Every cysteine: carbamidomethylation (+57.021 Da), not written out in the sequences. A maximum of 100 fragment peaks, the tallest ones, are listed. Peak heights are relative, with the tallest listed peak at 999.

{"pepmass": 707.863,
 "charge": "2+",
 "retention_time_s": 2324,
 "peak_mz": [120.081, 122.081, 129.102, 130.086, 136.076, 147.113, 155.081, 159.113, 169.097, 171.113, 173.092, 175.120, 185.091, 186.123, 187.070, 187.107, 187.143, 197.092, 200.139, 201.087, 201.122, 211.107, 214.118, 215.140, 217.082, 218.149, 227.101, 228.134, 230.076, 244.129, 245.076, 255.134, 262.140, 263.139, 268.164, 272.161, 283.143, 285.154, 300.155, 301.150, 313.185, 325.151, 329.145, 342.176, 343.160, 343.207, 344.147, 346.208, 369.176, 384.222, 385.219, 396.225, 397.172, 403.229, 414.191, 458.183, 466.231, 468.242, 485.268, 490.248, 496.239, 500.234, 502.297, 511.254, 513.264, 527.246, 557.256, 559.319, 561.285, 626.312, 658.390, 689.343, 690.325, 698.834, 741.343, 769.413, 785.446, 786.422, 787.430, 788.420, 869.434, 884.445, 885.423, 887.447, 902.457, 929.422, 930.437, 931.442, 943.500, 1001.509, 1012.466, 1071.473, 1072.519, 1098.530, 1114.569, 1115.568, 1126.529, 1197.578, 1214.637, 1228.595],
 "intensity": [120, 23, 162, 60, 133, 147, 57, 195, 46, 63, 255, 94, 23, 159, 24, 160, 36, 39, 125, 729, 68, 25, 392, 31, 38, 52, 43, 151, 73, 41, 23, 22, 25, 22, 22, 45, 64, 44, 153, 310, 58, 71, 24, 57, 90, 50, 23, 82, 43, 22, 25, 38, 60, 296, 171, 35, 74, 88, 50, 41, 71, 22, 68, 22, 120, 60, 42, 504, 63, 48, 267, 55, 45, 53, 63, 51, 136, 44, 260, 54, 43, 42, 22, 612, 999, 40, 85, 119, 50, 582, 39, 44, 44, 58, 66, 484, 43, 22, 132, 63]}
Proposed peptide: SVNLNPTQAEVDK (99%)
PTMs: none
Formula: C59H99N17O23
Theoretical neutral mass: 1413.7100 Da
Explained intensity: 22%
Neutral mass: 1413.711 Da
Residues the ladder does not order: S1-V2, L4-N5, P6-T7, E10-V11
Annotated peaks: 147.113 -> y1 | 262.140 -> y2 | 490.248 -> y4 | 561.285 -> y5 | 689.343 -> y6 | 887.447 -> y8 | 1114.569 -> y10 | 187.107 -> b2 | 301.150 -> b3 | 129.102 -> y1-18 | 130.086 -> y1-17 | 244.129 -> y2-18 | 869.434 -> y8-18 | 169.097 -> b2-18 | 283.143 -> b3-18 | 396.225 -> b4-18 | 511.254 -> b5-17 | 159.113 -> a2 | 300.155 -> internal AEV | 329.145 -> internal QAE | 342.176 -> internal NLN | 344.147 -> internal EVD | 527.246 -> internal PTQAE | 626.312 -> internal PTQAEV

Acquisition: The proteins were cleaved with trypsin. MS/MS fragmentation: HCD.